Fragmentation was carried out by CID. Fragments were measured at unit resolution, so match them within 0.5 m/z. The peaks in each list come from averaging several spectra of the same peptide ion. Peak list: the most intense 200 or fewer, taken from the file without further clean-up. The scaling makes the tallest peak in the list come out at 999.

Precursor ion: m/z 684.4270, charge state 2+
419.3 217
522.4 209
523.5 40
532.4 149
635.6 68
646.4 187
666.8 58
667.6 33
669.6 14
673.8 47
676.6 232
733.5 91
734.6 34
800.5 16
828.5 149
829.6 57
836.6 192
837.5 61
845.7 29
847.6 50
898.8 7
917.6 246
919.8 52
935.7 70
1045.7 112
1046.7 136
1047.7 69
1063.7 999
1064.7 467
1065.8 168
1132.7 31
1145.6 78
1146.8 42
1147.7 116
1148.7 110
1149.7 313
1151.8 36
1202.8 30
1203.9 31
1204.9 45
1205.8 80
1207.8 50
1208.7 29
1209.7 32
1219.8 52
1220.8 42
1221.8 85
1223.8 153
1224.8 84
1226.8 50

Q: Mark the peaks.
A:
522.4 y2
635.6 y3
836.6 y5
419.3 b1
532.4 b2
646.4 b3
733.5 b4
917.6 b6
828.5 b5-18
523.5 y2 13C
734.6 b4 13C
837.5 y5 13C

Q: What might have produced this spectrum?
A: [iTRAQ8plex]-NLNSIAK[iTRAQ8plex]
Posterior probability: 0.99

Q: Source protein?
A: Non-specific lipid-transfer protein 1 (LTP1, Q42589), residues 59 to 65.

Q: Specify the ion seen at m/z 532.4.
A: The peak at m/z 532.4 belongs to b2, i.e. the first 2 residues (NL), charge 1+.

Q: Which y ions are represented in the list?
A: y2, y3 and y5.

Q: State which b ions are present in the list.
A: b1, b2, b3, b4 and b6.